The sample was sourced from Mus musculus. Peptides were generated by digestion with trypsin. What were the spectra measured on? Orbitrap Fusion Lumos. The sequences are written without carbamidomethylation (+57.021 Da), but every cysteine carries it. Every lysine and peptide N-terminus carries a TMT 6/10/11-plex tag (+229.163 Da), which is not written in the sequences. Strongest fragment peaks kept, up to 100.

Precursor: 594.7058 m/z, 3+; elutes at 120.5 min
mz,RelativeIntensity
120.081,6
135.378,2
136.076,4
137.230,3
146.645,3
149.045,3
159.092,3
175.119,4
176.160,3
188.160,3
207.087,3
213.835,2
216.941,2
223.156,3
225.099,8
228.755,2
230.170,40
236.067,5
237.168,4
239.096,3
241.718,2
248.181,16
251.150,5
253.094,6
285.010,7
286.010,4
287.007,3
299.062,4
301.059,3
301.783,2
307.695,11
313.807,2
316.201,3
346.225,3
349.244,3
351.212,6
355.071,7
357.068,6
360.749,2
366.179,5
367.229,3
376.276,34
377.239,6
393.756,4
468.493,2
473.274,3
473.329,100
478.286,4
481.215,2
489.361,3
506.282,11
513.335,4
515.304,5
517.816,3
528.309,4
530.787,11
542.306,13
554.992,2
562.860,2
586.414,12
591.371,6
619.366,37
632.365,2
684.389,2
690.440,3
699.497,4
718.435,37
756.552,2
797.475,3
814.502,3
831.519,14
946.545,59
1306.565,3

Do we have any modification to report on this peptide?
Nope.

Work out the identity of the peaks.
y1 +K at 376.276, y2 +P at 473.329, y2++ at 237.168, y3 +I at 586.414, y4 +L at 699.497, b1 +F at 377.239, b2 +E at 506.282, b3 +L at 619.366, b4 +V at 718.435, b5 +I at 831.519, b6 +D at 946.545, b7++ +H at 542.306, a1 at 349.244, a2 at 478.286, a3 at 591.371, a4 at 690.440, int. HL-CO at 223.156, int. DH-CO at 225.099, int. HL at 251.150, int. DH at 253.094, int. IDH at 366.179, immonium F at 120.081, tag ion at 230.170

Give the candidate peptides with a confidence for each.
FELVIDHLIPK
Certainty: 99%